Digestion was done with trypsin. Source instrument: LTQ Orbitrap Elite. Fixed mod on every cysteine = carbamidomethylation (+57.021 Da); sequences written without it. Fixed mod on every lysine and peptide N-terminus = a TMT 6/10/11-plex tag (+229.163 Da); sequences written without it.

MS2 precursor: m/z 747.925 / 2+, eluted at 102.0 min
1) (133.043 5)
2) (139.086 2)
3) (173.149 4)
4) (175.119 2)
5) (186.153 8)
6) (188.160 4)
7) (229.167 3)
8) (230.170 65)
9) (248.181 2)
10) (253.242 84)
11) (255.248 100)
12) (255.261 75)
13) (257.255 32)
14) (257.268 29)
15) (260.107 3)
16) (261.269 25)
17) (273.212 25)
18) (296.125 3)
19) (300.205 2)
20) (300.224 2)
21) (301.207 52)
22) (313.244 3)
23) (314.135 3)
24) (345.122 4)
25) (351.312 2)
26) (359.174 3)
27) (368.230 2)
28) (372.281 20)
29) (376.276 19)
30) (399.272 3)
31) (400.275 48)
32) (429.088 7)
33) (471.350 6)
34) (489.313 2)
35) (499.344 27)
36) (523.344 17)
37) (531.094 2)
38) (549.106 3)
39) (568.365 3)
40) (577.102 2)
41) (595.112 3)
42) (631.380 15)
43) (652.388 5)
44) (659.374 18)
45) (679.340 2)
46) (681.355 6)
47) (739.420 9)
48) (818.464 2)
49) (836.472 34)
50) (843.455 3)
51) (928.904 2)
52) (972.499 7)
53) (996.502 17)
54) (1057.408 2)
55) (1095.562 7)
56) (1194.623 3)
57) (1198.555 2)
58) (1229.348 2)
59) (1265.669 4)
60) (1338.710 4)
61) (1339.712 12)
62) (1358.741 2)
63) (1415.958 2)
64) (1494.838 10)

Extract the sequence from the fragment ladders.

The precursor at m/z 747.925, charge 2+, has a neutral mass of 1493.835 Da.

y series, read from the C-terminus, starting from water plus a proton (19.018):
y1 376.276: +357.258 = K(+229.16)
y2 523.344: +147.068 = F
y3 652.388: +129.044 = E
y4 739.420: +87.032 = S
y5 836.472: +97.052 = P
y6 996.502: +160.030 = C(+57.02)
y7 1095.562: +99.060 = V
Spacing between the final y ion and MH+: 399.28 = perhaps A + V, or G + L/I, after taking off the terminal +229.16 (order unknown)

The b series goes from the N-terminus, and its starting value is a proton (1.007):
b1 301.207: +300.200 = A with the terminal +229.16
b2 400.275: +99.068 = V
b3 499.344: +99.069 = V
b4 659.374: +160.030 = C(+57.02)
b6 843.455: +184.081 = perhaps P + S (order unknown)
b7 972.499: +129.044 = E
The gap from the last b ion to the whole peptide (MH+, less water) is 504.33, which corresponds to perhaps F + K(+229.16) (order unknown)

Matched to AVVCPSEFK, 1493.832 Da calc.

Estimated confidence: very high, 99%
Fragment annotation: 133.043 (Imm-C(cam)), 230.170 (whole tag), 273.212 (a1), 296.125 (PSE-18 internal), 301.207 (b1), 314.135 (PSE internal), 345.122 (CPS internal), 359.174 (VVC internal), 372.281 (a2), 376.276 (y1), 400.275 (b2), 471.350 (a3), 499.344 (b3), 523.344 (y2), 631.380 (a4), 652.388 (y3), 659.374 (b4), 739.420 (y4), 818.464 (y5-18), 836.472 (y5), 843.455 (b6), 972.499 (b7), 996.502 (y6), 1095.562 (y7), 1494.838 (prec)